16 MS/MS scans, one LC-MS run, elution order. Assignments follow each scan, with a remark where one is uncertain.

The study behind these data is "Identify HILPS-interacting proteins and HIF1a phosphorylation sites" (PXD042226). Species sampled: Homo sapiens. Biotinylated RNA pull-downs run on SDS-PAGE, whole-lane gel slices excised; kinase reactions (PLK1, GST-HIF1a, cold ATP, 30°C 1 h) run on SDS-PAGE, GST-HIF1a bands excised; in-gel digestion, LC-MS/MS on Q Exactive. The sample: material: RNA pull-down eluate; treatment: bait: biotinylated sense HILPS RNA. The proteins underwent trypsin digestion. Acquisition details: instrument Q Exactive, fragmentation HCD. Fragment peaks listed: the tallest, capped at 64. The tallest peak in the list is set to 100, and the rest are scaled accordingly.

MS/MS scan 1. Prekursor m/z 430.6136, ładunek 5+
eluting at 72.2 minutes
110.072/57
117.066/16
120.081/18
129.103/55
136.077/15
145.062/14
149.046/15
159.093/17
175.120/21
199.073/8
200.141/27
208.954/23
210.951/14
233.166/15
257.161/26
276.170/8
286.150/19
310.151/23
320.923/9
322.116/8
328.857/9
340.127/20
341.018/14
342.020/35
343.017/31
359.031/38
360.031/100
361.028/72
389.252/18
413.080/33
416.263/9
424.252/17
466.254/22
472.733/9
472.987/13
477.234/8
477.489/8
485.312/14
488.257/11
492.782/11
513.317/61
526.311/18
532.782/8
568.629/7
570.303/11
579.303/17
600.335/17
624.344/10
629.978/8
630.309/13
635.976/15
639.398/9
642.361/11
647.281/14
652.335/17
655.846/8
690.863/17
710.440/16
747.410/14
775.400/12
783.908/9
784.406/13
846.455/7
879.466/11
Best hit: SGVSDHWALD(-18.01)DHHALHLTR (45%); SGVSDHWALDD(-18.01)HHALHLTR (45%)
The peaks do not settle the modification site.
Protein match: Methylcrotonoyl-CoA carboxylase beta chain, mitochondrial (MCCC2, Q9HCC0)
Precursor neutral mass: 2148.032 Da
Peak labels under the best match:
175.120	y1+
276.170	y2+
389.252	y3+
526.311	y4+
639.398	y5+
710.440	y6+
424.252	y7++
492.782	y8++
328.857	y8+++
690.863	y12++
783.908	y13++
568.629	y14+++
635.976	y16+++
145.062	b2+
477.234	b9++
775.400	y13-NH3++
117.066	a2+
322.116	int. SDH-H2O
340.127	int. SDH
110.072	H immonium
159.093	W immonium
784.406	y13++ M+1

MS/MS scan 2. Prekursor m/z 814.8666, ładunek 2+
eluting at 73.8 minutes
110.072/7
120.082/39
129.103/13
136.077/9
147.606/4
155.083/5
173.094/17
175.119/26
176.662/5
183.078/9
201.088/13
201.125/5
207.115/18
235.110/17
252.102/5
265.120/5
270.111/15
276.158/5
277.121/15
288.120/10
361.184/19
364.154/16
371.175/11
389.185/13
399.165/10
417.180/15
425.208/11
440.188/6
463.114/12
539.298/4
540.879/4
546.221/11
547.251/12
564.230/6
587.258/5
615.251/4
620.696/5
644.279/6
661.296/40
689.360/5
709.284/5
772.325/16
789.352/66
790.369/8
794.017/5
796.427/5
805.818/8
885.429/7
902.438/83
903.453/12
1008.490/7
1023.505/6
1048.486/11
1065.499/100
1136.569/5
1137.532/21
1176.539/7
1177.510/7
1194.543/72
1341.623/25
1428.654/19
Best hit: EASFEYLQNE(+57.02)GER (70%); EASFEYLQNEGE(+57.02)R (5%)
The peaks do not settle the modification site.
Precursor neutral mass: 1627.719 Da
Peak labels under the best match:
175.119	y1+
361.184	y3+
547.251	y4+
661.296	y5+
789.352	y6+
902.438	y7+
1065.499	y8+
1194.543	y9+
1341.623	y10+
1428.654	y11+
201.088	b2+
288.120	b3+
564.230	b5+
772.325	y6-NH3+
1048.486	y8-NH3+
1176.539	y9-H2O+
1177.510	y9-NH3+
183.078	b2-H2O+
270.111	b3-H2O+
417.180	b4-H2O+
546.221	b5-H2O+
709.284	b6-H2O+
173.094	a2+
207.115	int. SF-CO
235.110	int. SF
277.121	int. FE
364.154	int. SFE
120.082	F immonium
136.077	Y immonium

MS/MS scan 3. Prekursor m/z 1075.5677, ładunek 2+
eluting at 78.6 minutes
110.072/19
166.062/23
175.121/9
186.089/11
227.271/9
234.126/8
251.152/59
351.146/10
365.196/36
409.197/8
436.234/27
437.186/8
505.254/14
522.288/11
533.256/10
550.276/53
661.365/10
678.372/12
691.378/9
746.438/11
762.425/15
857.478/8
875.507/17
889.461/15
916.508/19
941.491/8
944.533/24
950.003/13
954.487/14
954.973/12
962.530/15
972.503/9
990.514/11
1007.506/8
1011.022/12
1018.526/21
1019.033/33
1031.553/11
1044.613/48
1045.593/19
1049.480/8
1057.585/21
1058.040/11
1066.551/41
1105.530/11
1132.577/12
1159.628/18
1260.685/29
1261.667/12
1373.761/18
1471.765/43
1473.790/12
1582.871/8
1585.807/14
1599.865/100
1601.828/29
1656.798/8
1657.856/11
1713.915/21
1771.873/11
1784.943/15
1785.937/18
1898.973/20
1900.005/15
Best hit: no confident match
Precursor neutral mass: 2149.121 Da

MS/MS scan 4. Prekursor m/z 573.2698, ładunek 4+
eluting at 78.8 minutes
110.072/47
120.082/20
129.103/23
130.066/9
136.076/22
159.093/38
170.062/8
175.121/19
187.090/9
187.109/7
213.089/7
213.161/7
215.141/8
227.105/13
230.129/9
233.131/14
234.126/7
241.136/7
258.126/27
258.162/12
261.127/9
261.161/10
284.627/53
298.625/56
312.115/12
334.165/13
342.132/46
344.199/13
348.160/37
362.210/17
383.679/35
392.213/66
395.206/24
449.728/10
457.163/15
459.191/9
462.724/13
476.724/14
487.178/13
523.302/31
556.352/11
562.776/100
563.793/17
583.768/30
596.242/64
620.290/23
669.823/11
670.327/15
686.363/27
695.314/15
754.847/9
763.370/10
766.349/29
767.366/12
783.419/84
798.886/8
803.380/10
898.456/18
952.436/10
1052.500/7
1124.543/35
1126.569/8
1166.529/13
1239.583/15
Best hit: (+43.01)-HMFHVAWVDPEDPYKGYR (80%)
Precursor neutral mass: 2289.050 Da
Peak labels:
175.121	y1+
395.206	y3+
523.302	y4+
686.363	y5+
783.419	y6+
392.213	y6++
449.728	y7++
1124.543	y9+
562.776	y9++
620.290	y10++
669.823	y11++
312.115	b2+
596.242	b4+
298.625	b4++
695.314	b5+
348.160	b5++
766.349	b6+
383.679	b6++
952.436	b7+
476.724	b7++
1166.529	b9+
583.768	b9++
213.089	int. DP
227.105	int. PE
230.129	int. AW-CO
233.131	int. PY-CO
258.126	int. AW
261.127	int. PY
342.132	int. DPE
110.072	H immonium
120.082	F immonium
136.076	Y immonium
159.093	W immonium
670.327	y11++ M+1

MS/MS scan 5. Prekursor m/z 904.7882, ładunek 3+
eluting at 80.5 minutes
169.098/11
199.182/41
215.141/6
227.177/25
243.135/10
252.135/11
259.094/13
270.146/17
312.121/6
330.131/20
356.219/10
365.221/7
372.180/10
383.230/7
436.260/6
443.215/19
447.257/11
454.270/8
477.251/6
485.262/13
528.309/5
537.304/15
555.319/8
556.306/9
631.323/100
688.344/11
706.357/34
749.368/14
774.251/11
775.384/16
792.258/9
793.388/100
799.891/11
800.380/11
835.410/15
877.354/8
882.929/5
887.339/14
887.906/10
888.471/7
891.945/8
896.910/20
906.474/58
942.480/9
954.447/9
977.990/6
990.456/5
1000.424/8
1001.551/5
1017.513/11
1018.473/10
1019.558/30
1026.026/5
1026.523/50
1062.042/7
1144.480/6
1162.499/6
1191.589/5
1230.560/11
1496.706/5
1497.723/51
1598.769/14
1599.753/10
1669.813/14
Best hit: IIEEAPATIATPAVFEH(+57.02)MEQC(+57.02)AVK (15%); IIEEAPATIATPAVFEHME(+57.02)QC(+57.02)AVK (10%); IIEEAPATIATPAVFE(+57.02)HMEQC(+57.02)AVK (5%); IIEEAPATIATPAVFEHM(+57.02)EQC(+57.02)AVK (5%)
The peaks do not settle the modification site.
Precursor neutral mass: 2711.343 Da
Peak labels under the best match:
477.251	y4+
227.177	b2+
356.219	b3+
485.262	b4+
199.182	a2+

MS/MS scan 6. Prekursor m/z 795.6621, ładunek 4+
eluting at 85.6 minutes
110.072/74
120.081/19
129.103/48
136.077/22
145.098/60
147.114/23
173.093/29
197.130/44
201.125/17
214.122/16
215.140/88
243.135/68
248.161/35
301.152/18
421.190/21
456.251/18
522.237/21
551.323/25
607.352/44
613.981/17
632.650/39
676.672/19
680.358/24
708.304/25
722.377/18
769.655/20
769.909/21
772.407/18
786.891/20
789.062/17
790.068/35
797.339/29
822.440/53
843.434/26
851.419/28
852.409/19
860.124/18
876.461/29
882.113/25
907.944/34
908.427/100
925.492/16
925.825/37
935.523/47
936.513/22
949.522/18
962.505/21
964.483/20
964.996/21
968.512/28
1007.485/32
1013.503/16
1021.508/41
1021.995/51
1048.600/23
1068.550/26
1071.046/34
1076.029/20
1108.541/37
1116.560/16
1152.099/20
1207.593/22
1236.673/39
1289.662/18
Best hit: TAQIM(+57.02)FQAYGDKQGPLHGMLINTPYVTK (20%); TAQIMFQAYGDKQGPLH(+57.02)GMLINTPYVTK (10%)
The peaks do not settle the modification site.
Precursor neutral mass: 3178.619 Da
Peak labels under the best match:
147.114	y1+
248.161	y2+
607.352	y5+
822.440	y7+
935.523	y8+
1048.600	y9+
1236.673	y11+
1116.560	y20++
1152.099	y21++
1289.662	y23++
860.124	y23+++
173.093	b2+
301.152	b3+
129.103	y1-H2O+
876.461	y16-NH3++
1207.593	y22-NH3++
145.098	a2+
110.072	H immonium
120.081	F immonium
136.077	Y immonium

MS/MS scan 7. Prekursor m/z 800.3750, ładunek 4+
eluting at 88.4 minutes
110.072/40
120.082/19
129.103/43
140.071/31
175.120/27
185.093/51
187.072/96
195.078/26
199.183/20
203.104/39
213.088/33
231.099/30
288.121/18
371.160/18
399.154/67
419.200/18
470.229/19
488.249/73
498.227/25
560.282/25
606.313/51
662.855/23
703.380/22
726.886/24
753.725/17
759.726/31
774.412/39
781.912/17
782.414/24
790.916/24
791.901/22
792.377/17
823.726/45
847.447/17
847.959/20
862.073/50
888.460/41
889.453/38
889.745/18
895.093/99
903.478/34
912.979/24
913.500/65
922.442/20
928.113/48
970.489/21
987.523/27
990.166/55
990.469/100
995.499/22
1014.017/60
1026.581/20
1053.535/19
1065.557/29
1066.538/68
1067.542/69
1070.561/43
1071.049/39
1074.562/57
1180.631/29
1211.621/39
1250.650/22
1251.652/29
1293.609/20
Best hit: no peptide assigned
Precursor neutral mass: 3197.471 Da

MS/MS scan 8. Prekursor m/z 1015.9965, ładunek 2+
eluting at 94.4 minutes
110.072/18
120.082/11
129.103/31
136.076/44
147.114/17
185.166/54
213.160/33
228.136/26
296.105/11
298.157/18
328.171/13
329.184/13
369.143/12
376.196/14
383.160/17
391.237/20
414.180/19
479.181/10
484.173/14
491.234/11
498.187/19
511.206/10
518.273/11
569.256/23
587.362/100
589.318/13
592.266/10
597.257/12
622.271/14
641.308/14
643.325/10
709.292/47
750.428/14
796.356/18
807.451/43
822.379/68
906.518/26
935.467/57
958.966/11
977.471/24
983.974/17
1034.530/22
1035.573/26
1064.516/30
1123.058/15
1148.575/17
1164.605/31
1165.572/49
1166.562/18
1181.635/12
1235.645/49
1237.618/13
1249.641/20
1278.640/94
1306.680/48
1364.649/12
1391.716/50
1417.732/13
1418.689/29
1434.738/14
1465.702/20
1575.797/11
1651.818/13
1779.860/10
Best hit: D(-18.01)VDDGLQAAEEVGYPVMIK (30%); DVD(-18.01)DGLQAAEEVGYPVMIK (30%); DVDD(-18.01)GLQAAEEVGYPVMIK (30%)
The peaks do not settle the modification site.
Protein match: Acetyl-CoA carboxylase 1 (ACACA, Q13085)
Precursor neutral mass: 2029.978 Da
Peak labels under the best match:
147.114	y1+
391.237	y3+
587.362	y5+
750.428	y6+
807.451	y7+
906.518	y8+
1035.573	y9+
1164.605	y10+
1235.645	y11+
1306.680	y12+
1434.738	y13+
484.173	b5+
597.257	b6+
796.356	b8+
129.103	y1-H2O+
1417.732	y13-NH3+
958.966	y18-NH3++
328.171	int. PVM
491.234	int. YPVM
136.076	Y immonium

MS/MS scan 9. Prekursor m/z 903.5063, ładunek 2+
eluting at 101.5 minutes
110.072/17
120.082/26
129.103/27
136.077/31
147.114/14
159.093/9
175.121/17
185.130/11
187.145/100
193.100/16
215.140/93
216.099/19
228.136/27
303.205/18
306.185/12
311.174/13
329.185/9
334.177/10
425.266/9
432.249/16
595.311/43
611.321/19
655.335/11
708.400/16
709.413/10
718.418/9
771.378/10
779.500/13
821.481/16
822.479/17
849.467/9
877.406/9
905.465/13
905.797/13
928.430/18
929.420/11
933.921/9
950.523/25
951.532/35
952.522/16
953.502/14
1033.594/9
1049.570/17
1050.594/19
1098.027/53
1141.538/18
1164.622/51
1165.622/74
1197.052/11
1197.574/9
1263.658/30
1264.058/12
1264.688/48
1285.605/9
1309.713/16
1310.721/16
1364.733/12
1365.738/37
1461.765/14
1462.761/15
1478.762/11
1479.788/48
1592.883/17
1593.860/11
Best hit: TLLNTVDVELIYEGVK (99%)
Protein match: Acetyl-CoA carboxylase 1 (ACACA, Q13085)
Precursor neutral mass: 1804.998 Da
Peak labels:
147.114	y1+
303.205	y3+
432.249	y4+
595.311	y5+
708.400	y6+
821.481	y7+
950.523	y8+
1049.570	y9+
1164.622	y10+
1364.733	y12+
1478.762	y13+
215.140	b2+
129.103	y1-H2O+
1461.765	y13-NH3+
187.145	a2+
311.174	int. LNT-H2O
329.185	int. LNT
136.077	Y immonium
822.479	y7+ M+1
1462.761	y13-NH3+ M+1

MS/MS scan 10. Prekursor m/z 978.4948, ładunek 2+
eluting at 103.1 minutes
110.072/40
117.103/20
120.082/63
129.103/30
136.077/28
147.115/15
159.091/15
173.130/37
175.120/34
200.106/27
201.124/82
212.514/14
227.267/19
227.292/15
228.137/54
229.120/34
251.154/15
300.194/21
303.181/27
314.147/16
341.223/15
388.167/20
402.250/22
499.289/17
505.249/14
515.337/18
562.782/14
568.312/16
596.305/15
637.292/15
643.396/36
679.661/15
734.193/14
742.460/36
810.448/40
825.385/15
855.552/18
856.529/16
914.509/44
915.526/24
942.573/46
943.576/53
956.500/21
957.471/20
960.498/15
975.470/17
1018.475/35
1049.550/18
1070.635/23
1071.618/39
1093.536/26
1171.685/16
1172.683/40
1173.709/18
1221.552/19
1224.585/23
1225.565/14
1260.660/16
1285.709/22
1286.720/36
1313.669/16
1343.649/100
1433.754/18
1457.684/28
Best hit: EVFFM(+15.99)NTQ(+0.98)SIVQLVQR (70%); EVFFM(+15.99)N(+0.98)TQSIVQLVQR (15%)
The peaks do not settle the modification site.
Protein match: Acetyl-CoA carboxylase 1 (ACACA, Q13085)
Precursor neutral mass: 1954.975 Da
Peak labels under the best match:
175.120	y1+
303.181	y2+
402.250	y3+
515.337	y4+
643.396	y5+
742.460	y6+
855.552	y7+
942.573	y8+
1071.618	y9+
1172.683	y10+
1286.720	y11+
1433.754	y12+
229.120	b2+
505.249	b4-H2O+
201.124	a2+
300.194	int. SIV
341.223	int. IVQ
120.082	F immonium
943.576	y8+ M+1

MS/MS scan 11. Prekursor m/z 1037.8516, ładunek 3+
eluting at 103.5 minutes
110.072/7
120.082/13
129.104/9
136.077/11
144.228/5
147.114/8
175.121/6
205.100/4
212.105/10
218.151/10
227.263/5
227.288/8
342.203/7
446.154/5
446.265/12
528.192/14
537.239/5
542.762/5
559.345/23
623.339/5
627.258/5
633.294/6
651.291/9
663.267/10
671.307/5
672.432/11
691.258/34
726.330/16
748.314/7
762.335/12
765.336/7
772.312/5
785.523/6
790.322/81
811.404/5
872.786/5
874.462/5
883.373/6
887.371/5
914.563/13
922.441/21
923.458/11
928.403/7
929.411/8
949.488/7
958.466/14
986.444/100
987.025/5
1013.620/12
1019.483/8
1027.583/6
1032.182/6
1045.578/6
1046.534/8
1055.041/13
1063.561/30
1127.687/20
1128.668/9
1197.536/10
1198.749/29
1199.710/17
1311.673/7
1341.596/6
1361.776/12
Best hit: (+57.02)-M(+15.99)ADHYVPVPGGPNNNNYANVELILDIAK (35%); M(+15.99)ADH(+57.02)YVPVPGGPNNNNYANVELILDIAK (25%); M(+15.99)AD(+57.02)HYVPVPGGPNNNNYANVELILDIAK (5%); (+57.02)-MADH(+15.99)YVPVPGGPNNNNYANVELILDIAK (5%)
The peaks do not settle the modification site.
Precursor neutral mass: 3110.533 Da
Peak labels under the best match:
147.114	y1+
218.151	y2+
446.265	y4+
559.345	y5+
672.432	y6+
785.523	y7+
914.563	y8+
1013.620	y9+
1127.687	y10+
1361.776	y12+
1063.561	y20++
528.192	b4+
691.258	b5+
790.322	b6+
887.371	b7+
986.444	b8+
1197.536	b11+
129.104	y1-H2O+
949.488	y17-NH3++
1055.041	y20-NH3++
212.105	b2-CH4SO+
627.258	b5-CH4SO+
726.330	b6-CH4SO+
772.312	b6-H2O+
922.441	b8-CH4SO+
1032.182	prec-NH3+++
342.203	int. VEL
110.072	H immonium
136.077	Y immonium

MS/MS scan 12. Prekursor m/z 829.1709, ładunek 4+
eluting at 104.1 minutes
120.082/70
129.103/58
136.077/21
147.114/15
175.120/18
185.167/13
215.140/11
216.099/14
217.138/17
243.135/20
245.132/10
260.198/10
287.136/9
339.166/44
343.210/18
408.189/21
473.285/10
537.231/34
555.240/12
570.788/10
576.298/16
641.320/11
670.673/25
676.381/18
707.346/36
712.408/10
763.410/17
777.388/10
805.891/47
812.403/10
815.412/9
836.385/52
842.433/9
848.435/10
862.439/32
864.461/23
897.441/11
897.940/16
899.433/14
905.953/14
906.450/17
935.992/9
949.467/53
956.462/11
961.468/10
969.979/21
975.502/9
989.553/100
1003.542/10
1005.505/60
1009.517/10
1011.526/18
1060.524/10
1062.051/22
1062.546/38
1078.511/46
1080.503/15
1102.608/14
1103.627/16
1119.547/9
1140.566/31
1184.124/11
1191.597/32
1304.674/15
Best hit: IVKPN(-17.03)GEKPDEFESGISQALLELEMNSDLK (60%)
Precursor neutral mass: 3312.654 Da
Peak labels:
147.114	y1+
260.198	y2+
576.298	y5+
707.346	y6+
836.385	y7+
949.467	y8+
1078.511	y9+
1191.597	y10+
1304.674	y11+
1062.546	y19++
777.388	b14++
805.891	b15++
862.439	b16++
905.953	b17++
969.979	b18++
1005.505	b19++
670.673	b19+++
1062.051	b20++
129.103	y1-H2O+
1060.524	y9-H2O+
897.441	b17-NH3++
961.468	b18-NH3++
185.167	a2+
215.140	int. LE-CO
216.099	int. SQ
243.135	int. LE
287.136	int. SQA
120.082	F immonium
897.940	b17-NH3++ M+1
906.450	b17++ M+1

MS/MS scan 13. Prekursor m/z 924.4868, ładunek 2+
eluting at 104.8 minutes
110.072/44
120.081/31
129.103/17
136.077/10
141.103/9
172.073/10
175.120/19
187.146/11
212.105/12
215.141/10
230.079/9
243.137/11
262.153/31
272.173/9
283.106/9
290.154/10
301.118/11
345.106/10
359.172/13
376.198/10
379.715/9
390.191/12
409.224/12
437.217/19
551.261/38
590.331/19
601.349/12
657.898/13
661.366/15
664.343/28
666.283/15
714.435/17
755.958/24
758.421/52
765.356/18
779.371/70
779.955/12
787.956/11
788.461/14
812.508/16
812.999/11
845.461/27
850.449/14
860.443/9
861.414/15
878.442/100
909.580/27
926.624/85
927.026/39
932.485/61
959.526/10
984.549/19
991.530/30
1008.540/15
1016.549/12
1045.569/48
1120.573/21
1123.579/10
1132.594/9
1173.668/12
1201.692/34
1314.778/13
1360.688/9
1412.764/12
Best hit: LTTQRQEIE(+57.02)STNKSR (20%); LTTQRQEIESTNK(+57.02)SR (15%)
The peaks do not settle the modification site.
Precursor neutral mass: 1846.959 Da
Peak labels under the best match:
175.120	y1+
262.153	y2+
878.442	y7+
991.530	y8+
1120.573	y9+
215.141	b2+
861.414	y7-NH3+
187.146	a2+

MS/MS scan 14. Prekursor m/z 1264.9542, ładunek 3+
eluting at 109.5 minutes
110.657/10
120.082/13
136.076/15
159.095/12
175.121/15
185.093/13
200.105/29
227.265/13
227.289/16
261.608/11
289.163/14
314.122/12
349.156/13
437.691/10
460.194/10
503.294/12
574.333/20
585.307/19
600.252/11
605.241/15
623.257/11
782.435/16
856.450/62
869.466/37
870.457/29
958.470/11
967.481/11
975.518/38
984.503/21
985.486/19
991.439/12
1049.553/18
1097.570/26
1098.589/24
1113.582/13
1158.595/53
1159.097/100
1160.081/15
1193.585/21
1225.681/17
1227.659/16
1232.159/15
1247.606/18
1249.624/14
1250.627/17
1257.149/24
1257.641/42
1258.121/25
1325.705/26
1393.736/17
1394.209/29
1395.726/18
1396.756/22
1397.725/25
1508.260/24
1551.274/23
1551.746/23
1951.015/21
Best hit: EMAQYASNITSVLC(+57.02)QFPSQQIAN(+0.98)ILDSHAATLNR (85%)
Protein match: Acetyl-CoA carboxylase 1 (ACACA, Q13085)
Precursor neutral mass: 3791.841 Da
Peak labels:
175.121	y1+
289.163	y2+
503.294	y4+
574.333	y5+
782.435	y7+
869.466	y8+
984.503	y9+
1097.570	y10+
1325.705	y12+
1396.756	y13+
975.518	y18++
1249.624	y22++
460.194	b4+
623.257	b5+
967.481	y9-NH3+
314.122	b3-H2O+
605.241	b5-H2O+
991.439	b9-NH3+
120.082	F immonium
136.076	Y immonium

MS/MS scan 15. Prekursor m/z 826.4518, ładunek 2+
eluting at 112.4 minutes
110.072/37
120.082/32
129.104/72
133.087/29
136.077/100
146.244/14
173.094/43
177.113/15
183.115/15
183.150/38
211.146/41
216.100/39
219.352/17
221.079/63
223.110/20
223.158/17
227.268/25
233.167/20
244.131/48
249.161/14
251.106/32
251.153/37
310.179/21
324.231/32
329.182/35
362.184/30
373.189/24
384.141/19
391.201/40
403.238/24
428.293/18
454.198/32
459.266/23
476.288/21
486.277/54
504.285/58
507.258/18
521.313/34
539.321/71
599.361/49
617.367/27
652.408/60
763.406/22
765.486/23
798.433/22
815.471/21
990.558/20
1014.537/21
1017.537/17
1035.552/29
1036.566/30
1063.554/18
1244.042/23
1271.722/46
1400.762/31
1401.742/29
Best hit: TAAFLLPILSQIYSD (99%)
Protein match: ATP-dependent RNA helicase DDX3X (DDX3X, O00571)
Precursor neutral mass: 1650.889 Da
Peak labels:
221.079	y2+
384.141	y3+
1035.552	y9+
173.094	b2+
244.131	b3+
391.201	b4+
504.285	b5+
617.367	b6+
1017.537	y9-H2O+
373.189	b4-H2O+
486.277	b5-H2O+
599.361	b6-H2O+
476.288	a5+
324.231	int. LLP
329.182	int. LSQ
403.238	int. AAFL
539.321	int. PILSQ
652.408	int. PILSQI
120.082	F immonium
136.077	Y immonium

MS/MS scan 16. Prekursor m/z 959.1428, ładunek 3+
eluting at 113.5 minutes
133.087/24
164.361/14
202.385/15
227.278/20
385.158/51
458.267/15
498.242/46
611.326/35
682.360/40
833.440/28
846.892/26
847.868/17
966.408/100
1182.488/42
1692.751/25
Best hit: C(+57.02)LQ(-17.03)ILAAGLFLPGSVGITDPC(+57.02)ESGNFR (40%)
Precursor neutral mass: 2874.407 Da
Peak labels:
966.408	y8+
1182.488	y10+
1692.751	y16+
846.892	y16++
385.158	b3+
498.242	b4+
611.326	b5+
682.360	b6+